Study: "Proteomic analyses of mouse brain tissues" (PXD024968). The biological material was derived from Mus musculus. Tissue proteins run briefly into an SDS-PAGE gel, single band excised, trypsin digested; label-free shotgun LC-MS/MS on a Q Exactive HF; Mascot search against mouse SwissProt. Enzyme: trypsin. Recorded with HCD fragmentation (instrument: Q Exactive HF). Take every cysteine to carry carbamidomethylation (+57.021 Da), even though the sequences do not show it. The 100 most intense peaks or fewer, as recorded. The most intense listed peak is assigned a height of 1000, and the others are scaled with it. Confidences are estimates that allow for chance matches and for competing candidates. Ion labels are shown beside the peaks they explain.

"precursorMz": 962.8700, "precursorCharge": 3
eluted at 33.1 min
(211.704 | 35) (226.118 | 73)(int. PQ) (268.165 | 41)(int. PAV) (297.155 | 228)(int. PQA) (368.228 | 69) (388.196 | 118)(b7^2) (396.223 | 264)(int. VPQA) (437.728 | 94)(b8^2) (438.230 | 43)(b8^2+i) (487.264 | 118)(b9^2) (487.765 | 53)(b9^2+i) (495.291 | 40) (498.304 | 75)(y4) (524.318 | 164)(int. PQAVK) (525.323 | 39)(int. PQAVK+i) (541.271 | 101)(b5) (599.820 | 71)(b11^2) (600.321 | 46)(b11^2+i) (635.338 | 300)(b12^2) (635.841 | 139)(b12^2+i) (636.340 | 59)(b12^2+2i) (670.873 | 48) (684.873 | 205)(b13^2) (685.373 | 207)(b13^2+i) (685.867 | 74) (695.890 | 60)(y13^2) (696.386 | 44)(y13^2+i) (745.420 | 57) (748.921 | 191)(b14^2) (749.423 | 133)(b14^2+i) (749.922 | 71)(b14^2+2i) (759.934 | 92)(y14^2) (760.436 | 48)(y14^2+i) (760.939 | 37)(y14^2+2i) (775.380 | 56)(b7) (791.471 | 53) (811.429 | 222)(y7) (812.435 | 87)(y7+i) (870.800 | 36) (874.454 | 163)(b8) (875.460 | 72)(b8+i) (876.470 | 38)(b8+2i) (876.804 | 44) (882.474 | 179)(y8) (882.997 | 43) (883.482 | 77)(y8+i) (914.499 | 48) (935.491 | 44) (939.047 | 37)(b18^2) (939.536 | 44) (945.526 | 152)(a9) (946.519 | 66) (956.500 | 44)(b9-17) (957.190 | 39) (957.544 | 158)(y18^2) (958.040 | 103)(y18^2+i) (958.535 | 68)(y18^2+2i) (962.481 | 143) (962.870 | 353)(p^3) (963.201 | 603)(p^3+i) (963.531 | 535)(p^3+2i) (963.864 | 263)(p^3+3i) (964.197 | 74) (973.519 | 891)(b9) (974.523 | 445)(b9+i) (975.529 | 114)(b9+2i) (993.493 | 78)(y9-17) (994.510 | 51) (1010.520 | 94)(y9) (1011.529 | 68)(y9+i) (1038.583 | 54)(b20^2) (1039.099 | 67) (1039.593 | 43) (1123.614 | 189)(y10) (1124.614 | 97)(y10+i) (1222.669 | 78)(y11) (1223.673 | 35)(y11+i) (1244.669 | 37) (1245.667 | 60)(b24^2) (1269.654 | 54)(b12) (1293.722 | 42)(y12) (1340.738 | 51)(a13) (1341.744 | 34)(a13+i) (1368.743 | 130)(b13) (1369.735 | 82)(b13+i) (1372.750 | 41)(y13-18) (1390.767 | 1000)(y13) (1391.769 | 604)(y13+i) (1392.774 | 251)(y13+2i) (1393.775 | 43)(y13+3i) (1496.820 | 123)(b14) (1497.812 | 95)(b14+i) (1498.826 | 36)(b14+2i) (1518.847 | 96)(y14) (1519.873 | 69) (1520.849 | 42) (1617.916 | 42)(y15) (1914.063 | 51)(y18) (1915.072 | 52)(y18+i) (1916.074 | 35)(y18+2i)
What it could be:
#1 RPASEPHVVPQAVKPAVIQAPSETHIK (0.99)
Formula: C129H212N38O37
Monoisotopic mass: 2885.5876 Da
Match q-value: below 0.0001
From protein: Titin (Ttn, A2ASS6)
Location: 753-779
Taxon: Mus musculus
Neutral mass: 2885.588 Da
Order not shown by the fragments: R1-E5, P6-H7, P10-Q11, P21-E23, H25-K27